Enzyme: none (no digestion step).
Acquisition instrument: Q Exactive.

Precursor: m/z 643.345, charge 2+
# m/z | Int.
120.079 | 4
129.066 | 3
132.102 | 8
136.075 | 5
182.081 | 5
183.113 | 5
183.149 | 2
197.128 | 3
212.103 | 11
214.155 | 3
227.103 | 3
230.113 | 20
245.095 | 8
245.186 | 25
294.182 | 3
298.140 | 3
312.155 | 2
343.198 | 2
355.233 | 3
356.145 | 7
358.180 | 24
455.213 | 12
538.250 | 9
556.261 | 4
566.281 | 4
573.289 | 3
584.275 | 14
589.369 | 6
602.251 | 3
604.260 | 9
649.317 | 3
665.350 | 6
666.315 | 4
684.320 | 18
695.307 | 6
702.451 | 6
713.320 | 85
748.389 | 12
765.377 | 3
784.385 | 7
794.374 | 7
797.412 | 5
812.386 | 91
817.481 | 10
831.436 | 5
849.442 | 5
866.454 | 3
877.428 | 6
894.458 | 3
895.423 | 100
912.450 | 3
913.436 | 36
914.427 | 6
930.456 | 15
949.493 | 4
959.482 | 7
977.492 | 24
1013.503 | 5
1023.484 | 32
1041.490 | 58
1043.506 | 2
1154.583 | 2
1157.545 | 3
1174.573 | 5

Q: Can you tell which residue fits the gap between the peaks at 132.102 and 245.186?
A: Spacing 113.084 -> leucine or isoleucine (L/I), residue mass 113.084.

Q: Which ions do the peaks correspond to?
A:
| m/z | ion |
|---|---|
| 132.102 | y(1) |
| 212.103 | internal TQ-H2O |
| 227.103 | internal PE |
| 230.113 | internal TQ |
| 245.095 | b(2) |
| 245.186 | y(2) |
| 294.182 | b(3)-CH4SO |
| 343.198 | internal TQI |
| 355.233 | y(3)-H2O |
| 356.145 | internal PEE |
| 358.180 | b(3) |
| 455.213 | internal PEEV |
| 556.261 | internal PEEVT |
| 566.281 | internal PLPEE |
| 584.275 | b(5) |
| 649.317 | b(6)-CH4SO |
| 665.350 | internal PLPEEV |
| 684.320 | internal PEEVTQ |
| 695.307 | b(6)-H2O |
| 713.320 | b(6) |
| 748.389 | b(7)-CH4SO |
| 794.374 | b(7)-H2O |
| 812.386 | b(7) |
| 895.423 | b(8)-H2O |
| 913.436 | b(8) |
| 977.492 | b(9)-CH4SO |
| 1013.503 | a(9) |
| 1023.484 | b(9)-H2O |
| 1041.490 | b(9) |
| 1154.583 | b(10) |

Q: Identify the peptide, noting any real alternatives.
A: M(+15.99)PLPEEVTQIL
Match probability: 98%

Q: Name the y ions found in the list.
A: y1 and y2.

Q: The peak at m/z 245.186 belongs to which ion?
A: For m/z 245.186, the assignment is y(2): the last 2 residues (IL), charge 1+.

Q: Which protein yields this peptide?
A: Elongation factor-like GTPase 1 (EFL1, Q7Z2Z2), residues 756 to 766.

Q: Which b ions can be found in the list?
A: b2, b3, b5, b6, b7, b8, b9 and b10.